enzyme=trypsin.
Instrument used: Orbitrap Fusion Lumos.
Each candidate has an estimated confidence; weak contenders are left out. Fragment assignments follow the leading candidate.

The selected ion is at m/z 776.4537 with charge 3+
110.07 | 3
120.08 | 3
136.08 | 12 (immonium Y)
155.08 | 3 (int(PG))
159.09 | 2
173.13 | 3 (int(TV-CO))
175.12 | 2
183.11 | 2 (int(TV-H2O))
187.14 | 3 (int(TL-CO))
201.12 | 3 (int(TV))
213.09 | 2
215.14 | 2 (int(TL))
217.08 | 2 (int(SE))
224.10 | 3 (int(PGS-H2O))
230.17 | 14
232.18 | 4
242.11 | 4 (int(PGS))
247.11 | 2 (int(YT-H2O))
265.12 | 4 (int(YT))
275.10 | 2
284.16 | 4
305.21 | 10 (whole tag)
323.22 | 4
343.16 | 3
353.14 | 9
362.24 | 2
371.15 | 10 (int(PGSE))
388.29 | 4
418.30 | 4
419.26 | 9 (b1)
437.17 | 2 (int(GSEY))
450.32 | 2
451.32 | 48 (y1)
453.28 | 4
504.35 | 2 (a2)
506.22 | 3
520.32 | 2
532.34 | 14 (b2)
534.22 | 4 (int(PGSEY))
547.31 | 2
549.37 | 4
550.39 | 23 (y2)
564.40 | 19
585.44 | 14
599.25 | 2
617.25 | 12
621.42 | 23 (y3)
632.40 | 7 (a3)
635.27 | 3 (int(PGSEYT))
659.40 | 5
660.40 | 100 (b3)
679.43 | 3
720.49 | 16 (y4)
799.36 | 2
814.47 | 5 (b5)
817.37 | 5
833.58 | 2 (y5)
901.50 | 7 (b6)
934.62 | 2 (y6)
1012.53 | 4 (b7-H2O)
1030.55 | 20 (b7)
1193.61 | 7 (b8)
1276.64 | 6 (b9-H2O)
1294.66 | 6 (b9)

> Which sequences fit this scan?
[TMTpro]-NLQPGSEYTVTLVAVK[TMTpro] - 0.99

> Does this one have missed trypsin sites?
Zero missed sites.